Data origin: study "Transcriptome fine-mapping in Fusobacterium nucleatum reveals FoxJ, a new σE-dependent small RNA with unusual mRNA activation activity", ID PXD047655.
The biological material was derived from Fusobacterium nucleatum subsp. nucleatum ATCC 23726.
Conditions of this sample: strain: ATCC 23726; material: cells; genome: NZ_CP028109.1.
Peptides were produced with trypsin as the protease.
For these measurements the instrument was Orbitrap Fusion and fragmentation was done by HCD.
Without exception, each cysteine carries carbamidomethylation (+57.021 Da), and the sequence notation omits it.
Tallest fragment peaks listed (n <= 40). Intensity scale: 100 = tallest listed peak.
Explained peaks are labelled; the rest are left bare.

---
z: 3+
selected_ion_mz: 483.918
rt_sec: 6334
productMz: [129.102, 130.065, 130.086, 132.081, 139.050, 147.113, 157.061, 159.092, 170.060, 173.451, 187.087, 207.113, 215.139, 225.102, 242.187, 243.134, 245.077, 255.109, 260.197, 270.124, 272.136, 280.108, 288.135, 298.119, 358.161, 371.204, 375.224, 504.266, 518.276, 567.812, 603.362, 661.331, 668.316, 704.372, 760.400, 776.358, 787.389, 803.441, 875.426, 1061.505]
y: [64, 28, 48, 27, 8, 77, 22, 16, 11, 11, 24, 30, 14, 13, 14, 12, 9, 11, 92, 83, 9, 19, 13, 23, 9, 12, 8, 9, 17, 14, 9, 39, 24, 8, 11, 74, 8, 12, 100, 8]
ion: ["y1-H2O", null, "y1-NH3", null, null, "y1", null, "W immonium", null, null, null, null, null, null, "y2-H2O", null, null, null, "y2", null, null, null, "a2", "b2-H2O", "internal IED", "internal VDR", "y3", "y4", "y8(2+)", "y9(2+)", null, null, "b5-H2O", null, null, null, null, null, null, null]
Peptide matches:
1. EWVDRFIEDLK	99%
Mods: none
Chemical formula: C67H100N16O20
Share of listed intensity explained: 42%
Bond coverage: 6 of 10
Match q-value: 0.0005
Protein's organism: Fusobacterium nucleatum
Neutral mass: 1448.732 Da
Order not shown by the fragments: E1-W2, D4-I7